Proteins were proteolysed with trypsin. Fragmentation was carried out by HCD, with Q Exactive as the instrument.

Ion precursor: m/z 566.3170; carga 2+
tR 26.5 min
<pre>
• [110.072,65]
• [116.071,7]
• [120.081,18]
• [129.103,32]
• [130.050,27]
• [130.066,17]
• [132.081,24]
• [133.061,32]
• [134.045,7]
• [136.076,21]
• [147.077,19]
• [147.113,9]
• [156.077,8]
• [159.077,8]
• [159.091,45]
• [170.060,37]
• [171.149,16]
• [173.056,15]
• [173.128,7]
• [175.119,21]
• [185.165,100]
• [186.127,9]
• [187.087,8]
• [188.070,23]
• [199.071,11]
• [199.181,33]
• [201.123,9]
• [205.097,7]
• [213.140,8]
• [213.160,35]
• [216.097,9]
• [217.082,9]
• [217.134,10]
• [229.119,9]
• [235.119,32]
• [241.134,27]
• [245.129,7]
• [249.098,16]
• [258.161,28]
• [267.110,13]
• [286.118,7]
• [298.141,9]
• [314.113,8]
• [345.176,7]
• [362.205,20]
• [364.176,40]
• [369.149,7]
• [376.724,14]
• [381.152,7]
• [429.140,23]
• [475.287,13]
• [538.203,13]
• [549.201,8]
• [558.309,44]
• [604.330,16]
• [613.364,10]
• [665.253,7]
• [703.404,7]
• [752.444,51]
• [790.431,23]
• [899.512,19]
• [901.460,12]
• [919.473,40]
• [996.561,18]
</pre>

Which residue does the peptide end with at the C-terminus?
The residue is lysine (K).

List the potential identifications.
* LVESVELNTK - secure

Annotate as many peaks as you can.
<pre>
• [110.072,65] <unassigned>
• [116.071,7] <unassigned>
• [120.081,18] <unassigned>
• [129.103,32] <y1-H2O>
• [130.050,27] <unassigned>
• [130.066,17] <unassigned>
• [132.081,24] <unassigned>
• [133.061,32] <unassigned>
• [134.045,7] <unassigned>
• [136.076,21] <unassigned>
• [147.077,19] <unassigned>
• [147.113,9] <y1>
• [156.077,8] <unassigned>
• [159.077,8] <unassigned>
• [159.091,45] <unassigned>
• [170.060,37] <unassigned>
• [171.149,16] <unassigned>
• [173.056,15] <unassigned>
• [173.128,7] <unassigned>
• [175.119,21] <unassigned>
• [185.165,100] <a2>
• [186.127,9] <unassigned>
• [187.087,8] <unassigned>
• [188.070,23] <unassigned>
• [199.071,11] <unassigned>
• [199.181,33] <unassigned>
• [201.123,9] <unassigned>
• [205.097,7] <unassigned>
• [213.140,8] <unassigned>
• [213.160,35] <b2>
• [216.097,9] <unassigned>
• [217.082,9] <unassigned>
• [217.134,10] <unassigned>
• [229.119,9] <unassigned>
• [235.119,32] <unassigned>
• [241.134,27] <unassigned>
• [245.129,7] <unassigned>
• [249.098,16] <unassigned>
• [258.161,28] <unassigned>
• [267.110,13] <unassigned>
• [286.118,7] <unassigned>
• [298.141,9] <unassigned>
• [314.113,8] <unassigned>
• [345.176,7] <y3-NH3>
• [362.205,20] <y3>
• [364.176,40] <unassigned>
• [369.149,7] <unassigned>
• [376.724,14] <unassigned>
• [381.152,7] <unassigned>
• [429.140,23] <unassigned>
• [475.287,13] <y4>
• [538.203,13] <unassigned>
• [549.201,8] <unassigned>
• [558.309,44] <unassigned>
• [604.330,16] <y5>
• [613.364,10] <unassigned>
• [665.253,7] <unassigned>
• [703.404,7] <y6>
• [752.444,51] <unassigned>
• [790.431,23] <y7>
• [899.512,19] <unassigned>
• [901.460,12] <y8-H2O>
• [919.473,40] <y8>
• [996.561,18] <unassigned>
</pre>

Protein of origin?
DNA replication licensing factor MCM7 (MCM7, A0A2J8FQH5), residues 117 to 126.

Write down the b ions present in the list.
b2.

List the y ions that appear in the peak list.
y1, y3, y4, y5, y6, y7 and y8.

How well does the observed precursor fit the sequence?
That is an error of +1.0 ppm, since the calculated m/z is 566.3164.